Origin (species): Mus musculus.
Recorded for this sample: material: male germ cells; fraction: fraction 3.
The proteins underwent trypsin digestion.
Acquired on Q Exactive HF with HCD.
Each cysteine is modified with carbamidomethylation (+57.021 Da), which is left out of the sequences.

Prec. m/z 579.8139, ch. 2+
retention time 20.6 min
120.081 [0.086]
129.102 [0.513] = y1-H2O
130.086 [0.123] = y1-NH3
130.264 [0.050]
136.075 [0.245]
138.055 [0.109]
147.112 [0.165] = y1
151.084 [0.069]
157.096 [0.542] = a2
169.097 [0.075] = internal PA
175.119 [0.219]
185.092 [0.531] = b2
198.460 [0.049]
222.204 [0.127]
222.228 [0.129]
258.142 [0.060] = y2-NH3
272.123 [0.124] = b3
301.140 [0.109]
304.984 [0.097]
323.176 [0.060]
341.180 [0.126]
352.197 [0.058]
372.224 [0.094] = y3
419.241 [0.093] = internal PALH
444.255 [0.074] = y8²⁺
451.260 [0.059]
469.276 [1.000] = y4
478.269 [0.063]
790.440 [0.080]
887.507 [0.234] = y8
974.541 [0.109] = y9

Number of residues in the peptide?
Residue count: 11.

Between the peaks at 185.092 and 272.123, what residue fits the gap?
Measured gap 87.031 versus residue mass 87.032: a match to serine (S).

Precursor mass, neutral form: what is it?
Applying (m/z − 1.00728) × 2 yields 1157.613 Da.

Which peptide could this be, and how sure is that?
SPSPALHPPQK, probability 0.99

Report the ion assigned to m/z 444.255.
The signal at m/z 444.255 is annotated y8²⁺: the last 8 residues (PALHPPQK), charge 2+.

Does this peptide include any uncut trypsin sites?
Missed cleavages: none.

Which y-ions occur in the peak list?
y1, y3, y4, y8 and y9.